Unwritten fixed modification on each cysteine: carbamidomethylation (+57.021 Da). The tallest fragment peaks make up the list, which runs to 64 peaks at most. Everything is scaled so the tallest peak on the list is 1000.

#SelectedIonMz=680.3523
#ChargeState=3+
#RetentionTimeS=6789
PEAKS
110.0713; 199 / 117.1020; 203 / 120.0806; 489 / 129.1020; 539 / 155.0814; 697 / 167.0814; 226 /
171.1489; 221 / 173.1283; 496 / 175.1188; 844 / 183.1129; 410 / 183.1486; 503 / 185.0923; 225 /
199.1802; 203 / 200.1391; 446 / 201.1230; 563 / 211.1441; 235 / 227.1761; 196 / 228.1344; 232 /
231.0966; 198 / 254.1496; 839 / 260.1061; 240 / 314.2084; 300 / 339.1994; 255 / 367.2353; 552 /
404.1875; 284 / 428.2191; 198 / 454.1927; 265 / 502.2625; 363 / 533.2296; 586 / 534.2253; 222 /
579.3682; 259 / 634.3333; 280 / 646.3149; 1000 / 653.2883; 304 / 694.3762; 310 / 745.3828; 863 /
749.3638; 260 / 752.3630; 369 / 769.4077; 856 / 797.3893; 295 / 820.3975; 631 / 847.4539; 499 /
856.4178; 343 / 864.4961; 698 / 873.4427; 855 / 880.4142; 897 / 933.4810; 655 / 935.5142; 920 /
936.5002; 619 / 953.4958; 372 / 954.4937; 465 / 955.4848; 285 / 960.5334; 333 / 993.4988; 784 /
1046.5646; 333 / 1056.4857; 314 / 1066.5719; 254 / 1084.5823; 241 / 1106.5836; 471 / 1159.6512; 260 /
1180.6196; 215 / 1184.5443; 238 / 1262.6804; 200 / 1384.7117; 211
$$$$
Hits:
* QVQDAIGFNMAGLDYLKR 99%
PTMs: none; Chemical formula: C90H143N25O27S; Bond coverage: 9 of 17; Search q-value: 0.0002; Source protein: WD repeat-containing protein 3 (Wdr3, Q8BHB4); Stretches of unproven order: Q1-V2, Q3-I6, G7-F8, G12-L13, Y15-K17
Peak assignments: 120.0806 imm. F; 175.1188 y1; 200.1391 a2; 228.1344 b2; 260.1061 internal-MAG; 454.1927 b4-NH3; 579.3682 y4; 694.3762 y5; 847.4539 y7-NH3; 864.4961 y7; 935.5142 y8; 1066.5719 y9; 1180.6196 y10; 1384.7117 y12
Looks chimeric with: KLDPDSIPSPIQVIENDR, charge 3, m/z 679.36; its peaks: 404.1875 y3; 533.2296 y4; 646.3149 y5; 745.3828 y6; 769.4077 b7; 873.4427 y7; 953.4958 b9

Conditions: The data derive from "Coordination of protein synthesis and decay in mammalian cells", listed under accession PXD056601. The sample was sourced from Mus musculus. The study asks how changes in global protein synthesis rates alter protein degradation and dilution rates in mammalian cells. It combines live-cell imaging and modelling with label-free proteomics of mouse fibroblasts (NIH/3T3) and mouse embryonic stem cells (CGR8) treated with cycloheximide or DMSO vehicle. Protease used: trypsin. Instrument and fragmentation method: Orbitrap Exploris 480, HCD.